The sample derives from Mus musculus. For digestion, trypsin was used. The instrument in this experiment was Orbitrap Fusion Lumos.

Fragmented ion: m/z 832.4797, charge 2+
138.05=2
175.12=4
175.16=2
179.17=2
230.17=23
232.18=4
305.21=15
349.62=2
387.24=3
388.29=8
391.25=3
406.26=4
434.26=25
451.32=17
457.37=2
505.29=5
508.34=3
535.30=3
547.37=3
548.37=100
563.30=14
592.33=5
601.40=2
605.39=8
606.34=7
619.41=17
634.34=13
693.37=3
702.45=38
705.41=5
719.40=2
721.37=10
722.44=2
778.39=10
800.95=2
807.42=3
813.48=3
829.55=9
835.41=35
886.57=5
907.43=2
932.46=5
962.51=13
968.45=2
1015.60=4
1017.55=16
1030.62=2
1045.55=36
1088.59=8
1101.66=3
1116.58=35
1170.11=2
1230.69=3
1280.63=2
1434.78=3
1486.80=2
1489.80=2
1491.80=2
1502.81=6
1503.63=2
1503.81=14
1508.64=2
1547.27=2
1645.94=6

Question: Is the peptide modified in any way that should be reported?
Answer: Yep: a TMTpro tag on the N-terminus and a TMTpro tag on K11.

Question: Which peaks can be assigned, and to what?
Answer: whole tag at 305.21; a1 at 406.26; b1 at 434.26; y1 at 451.32; a2 at 535.30; y2 at 548.37; b2 at 563.30; y3-H2O at 601.40; a3 at 606.34; y3 at 619.41; b3 at 634.34; a4 at 693.37; b4 at 721.37; b5 at 778.39; a6 at 807.42; y5 at 829.55; b6 at 835.41; y6 at 886.57; b7 at 932.46; a8 at 1017.55; y8 at 1030.62; b8 at 1045.55; a9 at 1088.59; y9 at 1101.66; b9 at 1116.58; y10 at 1230.69

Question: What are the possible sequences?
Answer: {"[+304.2071]-EEASGGPLAPK[+304.2071]": 0.99}

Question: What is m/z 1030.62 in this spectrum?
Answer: At m/z 1030.62 the ion is y8, which denotes the last 8 residues (SGGPLAPK), charge 1+.

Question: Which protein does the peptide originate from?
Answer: Vasodilator-stimulated phosphoprotein (Vasp, P70460), residues 238 to 248.

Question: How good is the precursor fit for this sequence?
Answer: Referenced to the computed m/z of 832.4792, the error is +0.6 ppm.

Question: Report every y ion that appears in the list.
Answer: y1, y2, y3, y5, y6, y8, y9 and y10.